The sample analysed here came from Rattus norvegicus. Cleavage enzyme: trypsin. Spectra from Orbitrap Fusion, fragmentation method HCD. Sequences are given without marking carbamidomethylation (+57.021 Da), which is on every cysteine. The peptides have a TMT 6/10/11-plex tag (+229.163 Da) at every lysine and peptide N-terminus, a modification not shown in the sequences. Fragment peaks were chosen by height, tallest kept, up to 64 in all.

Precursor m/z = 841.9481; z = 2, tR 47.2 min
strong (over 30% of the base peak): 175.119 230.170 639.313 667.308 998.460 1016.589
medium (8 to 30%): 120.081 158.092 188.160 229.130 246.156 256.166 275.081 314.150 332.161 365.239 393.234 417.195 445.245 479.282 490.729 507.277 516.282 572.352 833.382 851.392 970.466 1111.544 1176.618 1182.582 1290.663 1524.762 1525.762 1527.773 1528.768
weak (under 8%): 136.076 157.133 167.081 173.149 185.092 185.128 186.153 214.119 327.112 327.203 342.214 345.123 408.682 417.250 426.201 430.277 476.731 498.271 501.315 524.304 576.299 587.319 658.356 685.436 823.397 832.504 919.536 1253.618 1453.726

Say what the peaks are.
230.170 is cleaved tag | 175.119 is y1 | 998.460 is b6 | 667.308 is b3 | 639.313 is a3 | 1016.589 is y10 | 365.239 is a1 | 507.277 is b2 | 393.234 is b1 | 120.081 is imm. F | 851.392 is b5 | 833.382 is b5-H2O | 970.466 is a6 | 332.161 is int PSF | 314.150 is int PSF-H2O | 1290.663 is y12 | 479.282 is a2 | 572.352 is y6 | 445.245 is int PSFL | 1176.618 is y11 | 158.092 is y1-NH3 | 1111.544 is b7 | 275.081 is int NC | 229.130 is y2-NH3 | 516.282 is int PSFLA | 1182.582 is b8 | 246.156 is y2 | 256.166 is int LAA | 587.319 is int PSFLAA | 823.397 is a5 | 501.315 is y5 | 167.081 is int PS-H2O | 185.128 is int LA | 919.536 is y9 | 430.277 is y4 | 685.436 is y7 | 832.504 is y8 | 345.123 is int CPS | 327.203 is int LAAA | 327.112 is int CPS-H2O | 136.076 is imm. Y | 157.133 is int LA-CO | 1253.618 is b9 | 214.119 is int AAA | 185.092 is int PS | 342.214 is y3-NH3

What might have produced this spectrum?
YNCPSFLAAALAR
Posterior probability: 99%
Other contenders: none close